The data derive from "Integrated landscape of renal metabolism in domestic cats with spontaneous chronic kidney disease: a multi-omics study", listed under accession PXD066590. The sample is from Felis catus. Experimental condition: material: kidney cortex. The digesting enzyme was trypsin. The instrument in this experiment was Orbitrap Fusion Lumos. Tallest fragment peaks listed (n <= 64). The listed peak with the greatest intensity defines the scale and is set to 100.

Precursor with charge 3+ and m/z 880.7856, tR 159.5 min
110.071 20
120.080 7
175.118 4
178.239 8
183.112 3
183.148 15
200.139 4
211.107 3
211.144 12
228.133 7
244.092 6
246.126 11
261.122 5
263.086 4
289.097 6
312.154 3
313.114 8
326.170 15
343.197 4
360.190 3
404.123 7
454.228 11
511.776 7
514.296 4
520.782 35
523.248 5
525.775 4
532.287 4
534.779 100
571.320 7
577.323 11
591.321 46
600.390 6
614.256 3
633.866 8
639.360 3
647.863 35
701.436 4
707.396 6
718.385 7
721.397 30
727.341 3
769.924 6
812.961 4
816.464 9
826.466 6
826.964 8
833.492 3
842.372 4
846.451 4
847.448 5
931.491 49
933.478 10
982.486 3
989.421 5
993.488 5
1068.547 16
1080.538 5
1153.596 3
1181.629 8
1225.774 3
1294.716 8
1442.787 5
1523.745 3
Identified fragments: {"534.779": "b8++", "931.491": "b7", "591.321": "b9++", "647.863": "b10++", "721.397": "b11++", "110.071": "Imm-H", "1068.547": "b8", "183.148": "internal PI-CO", "326.170": "internal PID", "211.144": "internal PI", "454.228": "internal PIDQ", "816.464": "b6", "1181.629": "b9", "1294.716": "b10", "826.964": "b13++ M+1", "120.080": "Imm-F", "404.123": "internal DQC(cam)", "826.466": "b13++", "600.390": "b4", "244.092": "internal DQ", "769.924": "b12++", "289.097": "internal QC(cam)", "989.421": "y8", "263.086": "y2", "701.436": "b5", "525.775": "b8-H2O++", "614.256": "internal PIDQC(cam)", "727.341": "internal PIDQC(cam)I"}
First choice: (tmt)-SLGLTDDHIIFPIPIDQC(cam)IDE
Confidence in the match: secure
PTMs: a TMT 6/10/11-plex tag on the N-terminus and carbamidomethylation on C18
Molecular formula: C115[13C]4H187N26[15N]O38S
Calculated monoisotopic mass: 2639.3356 Da
Precursor error: -0.2 ppm
Matched intensity: 67%
Backbone bonds with an ion: 11 of 20
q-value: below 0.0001
Measured neutral mass: 2639.335 Da
Residues the ladder does not order: S1-L4, P14-I19, D20-E21